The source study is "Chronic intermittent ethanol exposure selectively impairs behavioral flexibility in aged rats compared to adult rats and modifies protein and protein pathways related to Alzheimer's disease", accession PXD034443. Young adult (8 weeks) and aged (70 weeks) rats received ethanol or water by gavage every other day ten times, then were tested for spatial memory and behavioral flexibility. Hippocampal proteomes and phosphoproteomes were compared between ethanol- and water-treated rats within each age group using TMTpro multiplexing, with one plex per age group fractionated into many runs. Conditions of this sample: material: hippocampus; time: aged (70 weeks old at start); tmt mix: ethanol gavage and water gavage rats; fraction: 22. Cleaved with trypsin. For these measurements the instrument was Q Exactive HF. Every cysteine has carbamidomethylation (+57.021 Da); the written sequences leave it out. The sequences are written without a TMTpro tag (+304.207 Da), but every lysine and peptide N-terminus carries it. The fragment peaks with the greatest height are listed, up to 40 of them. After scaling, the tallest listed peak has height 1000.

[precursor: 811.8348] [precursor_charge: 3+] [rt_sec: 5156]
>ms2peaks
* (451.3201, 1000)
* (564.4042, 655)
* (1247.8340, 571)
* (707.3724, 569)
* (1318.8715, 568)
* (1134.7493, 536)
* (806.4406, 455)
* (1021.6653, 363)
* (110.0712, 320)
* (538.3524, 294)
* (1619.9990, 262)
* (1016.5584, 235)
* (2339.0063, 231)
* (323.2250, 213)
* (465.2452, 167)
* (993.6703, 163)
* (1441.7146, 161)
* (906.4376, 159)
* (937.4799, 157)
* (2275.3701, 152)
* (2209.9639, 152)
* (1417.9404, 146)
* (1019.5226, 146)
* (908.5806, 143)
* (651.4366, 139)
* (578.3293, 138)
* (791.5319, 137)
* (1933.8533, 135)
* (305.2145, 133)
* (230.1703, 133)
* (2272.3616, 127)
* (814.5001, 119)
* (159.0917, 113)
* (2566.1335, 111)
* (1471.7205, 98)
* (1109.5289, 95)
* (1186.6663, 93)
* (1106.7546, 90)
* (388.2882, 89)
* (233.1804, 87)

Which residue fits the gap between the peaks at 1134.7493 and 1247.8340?
Difference 113.0847, in line with leucine or isoleucine (L/I) (residue mass 113.0841).

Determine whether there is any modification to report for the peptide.
No, nothing to report.

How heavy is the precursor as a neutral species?
2432.483 Da, i.e. (m/z − 1.00728) × 3.

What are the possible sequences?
{"KGNIILAVSDYISK": "99%"}

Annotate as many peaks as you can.
451.3201 = y1 | 538.3524 = y2 | 651.4366 = y3 | 814.5001 = y4 | 1016.5584 = y6 | 1186.6663 = y8 | 908.5806 = b3 | 1021.6653 = b4 | 1134.7493 = b5 | 1247.8340 = b6 | 1318.8715 = b7 | 1417.9404 = b8 | 1619.9990 = b10 | 993.6703 = a4 | 1106.7546 = a5 | 305.2145 = intact tag
Probably co-isolated: CIEVMGDGCLNNEHFEELGGILK [z=4] - 564.4042 = y2 | 578.3293 = b2 | 707.3724 = b3 | 791.5319 = y5 | 806.4406 = b4 | 937.4799 = b5 | 1109.5289 = b7 | 1933.8533 = b14 | 2209.9639 = b16 | 2339.0063 = b17 | 2566.1335 = b20